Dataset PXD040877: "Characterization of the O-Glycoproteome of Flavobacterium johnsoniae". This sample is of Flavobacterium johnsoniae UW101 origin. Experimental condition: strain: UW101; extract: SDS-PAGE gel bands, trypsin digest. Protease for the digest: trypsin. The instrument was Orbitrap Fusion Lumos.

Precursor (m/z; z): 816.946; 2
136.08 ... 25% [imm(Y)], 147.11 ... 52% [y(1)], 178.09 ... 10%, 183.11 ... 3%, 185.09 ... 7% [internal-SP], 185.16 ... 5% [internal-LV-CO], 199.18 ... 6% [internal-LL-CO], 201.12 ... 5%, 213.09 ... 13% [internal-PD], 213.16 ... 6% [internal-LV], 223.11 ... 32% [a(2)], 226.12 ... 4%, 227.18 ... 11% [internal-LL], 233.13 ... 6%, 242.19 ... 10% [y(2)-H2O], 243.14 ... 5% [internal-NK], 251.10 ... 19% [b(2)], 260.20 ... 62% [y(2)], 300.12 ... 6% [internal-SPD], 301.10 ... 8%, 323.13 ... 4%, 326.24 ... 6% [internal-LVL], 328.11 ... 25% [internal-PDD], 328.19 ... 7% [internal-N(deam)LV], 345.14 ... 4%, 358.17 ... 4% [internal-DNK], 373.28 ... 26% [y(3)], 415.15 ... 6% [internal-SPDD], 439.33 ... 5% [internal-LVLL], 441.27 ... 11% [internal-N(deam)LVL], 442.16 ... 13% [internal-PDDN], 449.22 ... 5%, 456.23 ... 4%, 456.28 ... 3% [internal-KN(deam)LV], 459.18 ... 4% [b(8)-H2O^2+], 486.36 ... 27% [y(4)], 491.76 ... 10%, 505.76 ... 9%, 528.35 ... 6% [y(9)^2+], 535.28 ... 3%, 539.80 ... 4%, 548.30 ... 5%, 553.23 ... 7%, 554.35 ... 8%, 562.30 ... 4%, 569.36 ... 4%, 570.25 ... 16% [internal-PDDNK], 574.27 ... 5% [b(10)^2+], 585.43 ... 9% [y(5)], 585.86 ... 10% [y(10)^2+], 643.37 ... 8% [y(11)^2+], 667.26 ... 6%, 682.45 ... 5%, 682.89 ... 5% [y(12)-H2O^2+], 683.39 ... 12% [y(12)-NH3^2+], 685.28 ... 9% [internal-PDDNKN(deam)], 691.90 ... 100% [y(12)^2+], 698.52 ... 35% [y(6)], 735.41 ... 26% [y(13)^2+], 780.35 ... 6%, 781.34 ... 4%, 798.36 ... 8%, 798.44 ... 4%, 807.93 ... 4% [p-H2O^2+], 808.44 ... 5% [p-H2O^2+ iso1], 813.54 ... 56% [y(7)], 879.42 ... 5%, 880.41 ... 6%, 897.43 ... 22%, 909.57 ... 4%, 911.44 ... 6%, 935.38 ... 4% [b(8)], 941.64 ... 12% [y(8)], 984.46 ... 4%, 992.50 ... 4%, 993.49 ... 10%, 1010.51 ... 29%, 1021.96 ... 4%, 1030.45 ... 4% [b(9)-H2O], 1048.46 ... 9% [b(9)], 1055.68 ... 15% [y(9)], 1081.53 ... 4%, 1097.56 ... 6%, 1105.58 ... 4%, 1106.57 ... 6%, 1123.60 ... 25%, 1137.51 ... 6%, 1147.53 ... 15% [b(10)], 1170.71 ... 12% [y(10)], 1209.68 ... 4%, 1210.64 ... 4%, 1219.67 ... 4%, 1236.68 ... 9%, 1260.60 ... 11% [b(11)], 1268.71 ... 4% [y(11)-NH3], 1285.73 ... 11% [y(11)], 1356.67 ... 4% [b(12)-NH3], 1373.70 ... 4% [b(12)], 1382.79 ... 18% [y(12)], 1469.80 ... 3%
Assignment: YSPDDNKN(deam)LVLLLK - very high, 99%
Formula: C74H121N17O24
Monoisotopic mass: 1631.8770 Da
Bonds covered: 13 of 13
Protein match: Chitinase ChiA (chiA, A5FB63)
Neutral mass: 1631.877 Da